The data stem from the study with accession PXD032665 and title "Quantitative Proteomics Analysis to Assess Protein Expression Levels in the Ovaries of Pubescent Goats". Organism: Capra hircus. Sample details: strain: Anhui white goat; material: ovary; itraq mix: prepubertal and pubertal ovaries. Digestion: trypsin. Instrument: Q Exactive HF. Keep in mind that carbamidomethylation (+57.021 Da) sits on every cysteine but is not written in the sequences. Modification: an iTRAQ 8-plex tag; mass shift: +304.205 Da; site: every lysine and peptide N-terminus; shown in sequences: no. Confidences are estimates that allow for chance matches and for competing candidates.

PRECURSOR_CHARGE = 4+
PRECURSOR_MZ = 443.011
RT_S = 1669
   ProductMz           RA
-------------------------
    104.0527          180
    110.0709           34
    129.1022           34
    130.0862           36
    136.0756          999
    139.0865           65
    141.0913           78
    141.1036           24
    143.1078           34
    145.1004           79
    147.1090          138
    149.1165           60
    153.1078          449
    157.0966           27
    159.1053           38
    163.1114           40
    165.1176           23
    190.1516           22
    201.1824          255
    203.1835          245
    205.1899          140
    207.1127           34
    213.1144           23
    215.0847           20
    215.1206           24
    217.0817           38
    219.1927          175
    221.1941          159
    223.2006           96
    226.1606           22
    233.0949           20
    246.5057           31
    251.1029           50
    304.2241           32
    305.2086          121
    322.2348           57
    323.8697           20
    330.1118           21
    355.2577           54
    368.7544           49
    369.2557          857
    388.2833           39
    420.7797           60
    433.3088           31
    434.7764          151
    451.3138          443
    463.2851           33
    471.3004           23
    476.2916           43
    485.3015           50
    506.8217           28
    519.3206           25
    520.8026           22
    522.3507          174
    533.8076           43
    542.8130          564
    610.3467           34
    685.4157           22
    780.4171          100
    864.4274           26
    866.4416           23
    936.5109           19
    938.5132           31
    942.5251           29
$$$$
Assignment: KMTDYAK
Match confidence: 99%
Other candidates: none
Elemental formula: C58[13C]21H133N18[15N]3O21S; Bonds covered: 6 of 6; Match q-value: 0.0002; Order taken from the database: none
Peak identities: 104.0527 [imm(M)], 136.0756 [imm(Y)], 215.0847 [internal MT-H2O], 217.0817 [internal TD], 226.1606 [y1 2+], 233.0949 [internal MT], 305.2086 [tag ion], 369.2557 [b1 2+], 434.7764 [b2 2+], 451.3138 [y1], 476.2916 [b3-H2O 2+], 485.3015 [b3 2+], 522.3507 [y2], 533.8076 [b4-H2O 2+], 542.8130 [b4 2+], 685.4157 [y3]